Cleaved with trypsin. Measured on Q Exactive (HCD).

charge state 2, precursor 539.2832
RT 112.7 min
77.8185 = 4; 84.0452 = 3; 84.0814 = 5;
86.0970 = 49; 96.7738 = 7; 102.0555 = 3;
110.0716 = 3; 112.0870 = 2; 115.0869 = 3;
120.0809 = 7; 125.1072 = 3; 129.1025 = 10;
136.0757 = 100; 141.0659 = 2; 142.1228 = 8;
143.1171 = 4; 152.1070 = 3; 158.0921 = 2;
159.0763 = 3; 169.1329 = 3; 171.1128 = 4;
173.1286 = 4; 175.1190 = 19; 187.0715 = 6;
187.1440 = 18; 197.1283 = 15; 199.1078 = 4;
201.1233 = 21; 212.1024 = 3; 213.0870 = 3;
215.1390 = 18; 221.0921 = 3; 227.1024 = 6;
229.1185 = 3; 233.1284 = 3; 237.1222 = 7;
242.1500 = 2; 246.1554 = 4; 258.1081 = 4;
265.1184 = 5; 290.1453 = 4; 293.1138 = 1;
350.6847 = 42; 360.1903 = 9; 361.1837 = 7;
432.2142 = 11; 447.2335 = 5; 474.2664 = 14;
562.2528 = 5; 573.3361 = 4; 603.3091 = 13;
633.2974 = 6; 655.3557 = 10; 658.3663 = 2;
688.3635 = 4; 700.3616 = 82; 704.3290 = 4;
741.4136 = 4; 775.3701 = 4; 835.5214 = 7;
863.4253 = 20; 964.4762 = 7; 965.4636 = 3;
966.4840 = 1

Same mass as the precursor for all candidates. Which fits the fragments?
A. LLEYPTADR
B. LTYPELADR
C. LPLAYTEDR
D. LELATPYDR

B

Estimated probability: 99%
Identified fragments: y1+ at 175.12 | y2+ at 290.15 | y3+ at 361.18 | y4+ at 474.27 | y5+ at 603.31 | y6+ at 700.36 | y6++ at 350.68 | y7+ at 863.43 | y7++ at 432.21 | y8+ at 964.48 | b2+ at 215.14 | y1-NH3+ at 158.09 | b2-H2O+ at 197.13 | b3-H2O+ at 360.19 | a2+ at 187.14 | internal AD-CO at 159.08 | internal AD at 187.07 | internal PE-CO at 199.11 | internal PE at 227.10 | internal TY-CO at 237.12 | internal TY at 265.12 | immonium E-H2O at 84.05 | immonium L/I at 86.10 | immonium E at 102.06 | immonium R-NH3 at 112.09 | immonium Y at 136.08 | y8+ isotope at 965.46